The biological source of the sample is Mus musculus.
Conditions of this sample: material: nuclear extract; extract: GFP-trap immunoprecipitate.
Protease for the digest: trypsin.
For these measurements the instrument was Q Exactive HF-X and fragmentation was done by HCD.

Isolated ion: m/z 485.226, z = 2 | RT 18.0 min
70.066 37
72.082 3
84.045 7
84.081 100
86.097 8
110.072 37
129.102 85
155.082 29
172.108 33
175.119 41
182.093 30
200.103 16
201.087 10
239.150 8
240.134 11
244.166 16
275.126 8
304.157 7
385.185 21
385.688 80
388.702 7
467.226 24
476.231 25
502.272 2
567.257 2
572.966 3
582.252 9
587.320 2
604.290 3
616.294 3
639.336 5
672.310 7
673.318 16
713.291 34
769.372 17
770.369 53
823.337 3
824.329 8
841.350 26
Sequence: KQMDYER (very strong, 99%)
Mods: none; Share of listed intensity explained: 33%; Cleavages seen: 6 of 6; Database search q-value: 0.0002; Taxon: Mus musculus; Observed mass: 968.437 Da; Stretches of unproven order: none
Interpreted peaks: {"84.045": "immonium E-18", "84.081": "immonium K-17", "175.119": "y1", "239.150": "b2-18", "240.134": "b2-17", "304.157": "y2", "467.226": "y3", "582.252": "y4", "713.291": "y5", "823.337": "y6-18", "824.329": "y6-17", "841.350": "y6"}